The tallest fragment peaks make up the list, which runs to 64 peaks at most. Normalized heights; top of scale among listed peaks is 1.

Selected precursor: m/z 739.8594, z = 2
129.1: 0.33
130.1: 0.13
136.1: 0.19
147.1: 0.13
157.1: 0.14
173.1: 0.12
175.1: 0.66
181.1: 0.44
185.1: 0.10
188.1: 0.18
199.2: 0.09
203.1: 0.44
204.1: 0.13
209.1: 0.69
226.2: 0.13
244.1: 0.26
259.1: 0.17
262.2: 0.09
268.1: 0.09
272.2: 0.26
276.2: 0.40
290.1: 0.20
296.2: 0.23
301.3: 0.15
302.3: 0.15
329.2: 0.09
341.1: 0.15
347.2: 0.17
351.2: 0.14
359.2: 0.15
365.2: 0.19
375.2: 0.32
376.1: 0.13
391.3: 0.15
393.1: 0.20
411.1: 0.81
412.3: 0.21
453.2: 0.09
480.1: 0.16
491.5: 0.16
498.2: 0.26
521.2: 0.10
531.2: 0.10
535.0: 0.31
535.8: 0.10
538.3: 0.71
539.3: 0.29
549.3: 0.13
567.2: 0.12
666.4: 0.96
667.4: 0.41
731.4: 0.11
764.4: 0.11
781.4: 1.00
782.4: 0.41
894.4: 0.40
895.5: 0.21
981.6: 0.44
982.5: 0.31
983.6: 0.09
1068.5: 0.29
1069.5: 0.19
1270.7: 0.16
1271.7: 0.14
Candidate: [-17.0265]-QPSDSSIDKYVTR [99%]
Modified residues: cyclisation to pyroglutamate on the N-terminus | Calculated monoisotopic mass: 1477.7049 Da | Precursor mass error: -0.4 ppm | Explained intensity: 72% | Organism: Mus musculus | Measured neutral mass: 1477.704 Da | Residues whose order the peaks leave open: Q1-P2
Explained peaks: Y immonium = 136.1, y1-H2O = 157.1, y1 = 175.1, a2 = 181.1, b2 = 209.1, y2-NH3 = 259.1, a3 = 268.1, y2 = 276.2, b3 = 296.2, y3 = 375.2, y6++ = 391.3, b4-H2O = 393.1, b4 = 411.1, b4 M+1 = 412.3, b5-H2O = 480.1, y8++ = 491.5, b5 = 498.2, y9++ = 535.0, y4 = 538.3, y4 M+1 = 539.3, b6-H2O = 567.2, y5 = 666.4, y5 M+1 = 667.4, y6-NH3 = 764.4, y6 = 781.4, y6 M+1 = 782.4, y7 = 894.4, y7 M+1 = 895.5, y8 = 981.6, y8 M+1 = 982.5, y9 = 1068.5, y9 M+1 = 1069.5, y11 = 1270.7, y11 M+1 = 1271.7

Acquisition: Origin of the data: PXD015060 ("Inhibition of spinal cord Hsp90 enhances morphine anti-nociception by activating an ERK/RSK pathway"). The sample under study is from Mus musculus. Conditions of this sample: material: spinal cord lysate; extract: SDS-PAGE gel slice, in-gel trypsin digest. Instrument for these spectra: Orbitrap Fusion Lumos. Fragment masses are of low resolution, good to about 0.5 m/z.